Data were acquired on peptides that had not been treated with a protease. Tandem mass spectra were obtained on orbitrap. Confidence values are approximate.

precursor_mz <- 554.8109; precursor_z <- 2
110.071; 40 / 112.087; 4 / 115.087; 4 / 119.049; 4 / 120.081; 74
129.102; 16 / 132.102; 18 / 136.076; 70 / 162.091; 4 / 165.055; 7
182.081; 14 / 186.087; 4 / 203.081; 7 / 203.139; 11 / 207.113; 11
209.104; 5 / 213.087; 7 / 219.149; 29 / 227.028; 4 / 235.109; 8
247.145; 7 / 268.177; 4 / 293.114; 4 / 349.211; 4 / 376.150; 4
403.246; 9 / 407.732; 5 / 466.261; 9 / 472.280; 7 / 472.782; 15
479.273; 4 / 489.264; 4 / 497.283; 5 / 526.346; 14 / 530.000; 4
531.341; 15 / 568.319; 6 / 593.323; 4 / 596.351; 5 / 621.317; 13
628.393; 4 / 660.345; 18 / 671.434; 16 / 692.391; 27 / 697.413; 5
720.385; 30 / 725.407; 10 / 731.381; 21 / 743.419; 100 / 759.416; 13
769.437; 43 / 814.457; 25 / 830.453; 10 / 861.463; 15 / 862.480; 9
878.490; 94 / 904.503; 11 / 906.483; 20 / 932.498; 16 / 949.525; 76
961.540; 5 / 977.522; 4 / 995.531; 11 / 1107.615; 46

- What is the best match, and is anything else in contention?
  FVRKPDYAL [99%]

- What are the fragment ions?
  immonium R-NH3: 112.09
immonium F: 120.08
y1: 132.10
immonium Y: 136.08
y2: 203.14
a2: 219.15
b2: 247.15
internal PDY: 376.15
b3: 403.25
b8++: 489.26
internal RKPD: 497.28
b4: 531.34
b5: 628.39
b6-H2O: 725.41
b6: 743.42
y7: 862.48
a7: 878.49
b7: 906.48
a8: 949.53
y8: 961.54
b8: 977.52

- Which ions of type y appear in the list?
  y1, y2, y7 and y8.

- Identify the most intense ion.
  That peak, m/z 743.419, is b6: the first 6 residues (FVRKPD), charge 1+.

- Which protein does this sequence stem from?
  Sperm-associated antigen 4 protein (SPAG4, Q9NPE6), residues 253 to 261.